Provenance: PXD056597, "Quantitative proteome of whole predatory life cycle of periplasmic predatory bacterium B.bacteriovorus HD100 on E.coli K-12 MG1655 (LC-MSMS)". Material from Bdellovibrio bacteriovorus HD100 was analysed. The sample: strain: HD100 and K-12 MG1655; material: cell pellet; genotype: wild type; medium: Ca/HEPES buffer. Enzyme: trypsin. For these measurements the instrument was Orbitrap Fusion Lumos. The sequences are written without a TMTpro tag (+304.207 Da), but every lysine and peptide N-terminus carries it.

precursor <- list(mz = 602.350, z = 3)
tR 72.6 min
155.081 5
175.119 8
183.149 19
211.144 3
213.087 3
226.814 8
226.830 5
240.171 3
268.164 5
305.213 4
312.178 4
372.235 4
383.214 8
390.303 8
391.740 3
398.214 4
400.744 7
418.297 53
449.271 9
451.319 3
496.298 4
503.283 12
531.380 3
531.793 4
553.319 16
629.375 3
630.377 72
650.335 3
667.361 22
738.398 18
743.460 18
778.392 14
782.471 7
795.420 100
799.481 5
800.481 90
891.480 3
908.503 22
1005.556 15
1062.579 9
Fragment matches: 175.119 = y1 +R | 312.178 = y2 +H | 383.214 = y3 +A | 496.298 = y4 +L | 553.319 = y5 +G | 667.361 = y6 +N | 738.398 = y7 +A | 795.420 = y8 +G | 398.214 = y8^2 | 908.503 = y9 +I | 1005.556 = y10 +P | 503.283 = y10^2 | 1062.579 = y11 +G | 531.793 = y11^2 | 418.297 = b1 +L | 630.377 = b3 +PD | 743.460 = b4 +L | 800.481 = b5 +G | 650.335 = y6-NH3 | 778.392 = y8-NH3 | 891.480 = y9-NH3 | 782.471 = b5-H2O | 390.303 = a1 | 155.081 = int(GP) | 183.149 = int(PI-CO) | 211.144 = int(PI) | 213.087 = int(PD) | 268.164 = int(LGP) | 305.213 = cleaved tag
Likeliest peptide: LPDLGPIGANGLAHR
Chance of being right: 0.99
PTMs: only the fixed ones
Chemical formula: C74[13C]7H134N22[15N]2O22
Monoisotopic mass: 1804.0280 Da
Intensity explained: 91%
Backbone bonds with an ion: 13 of 14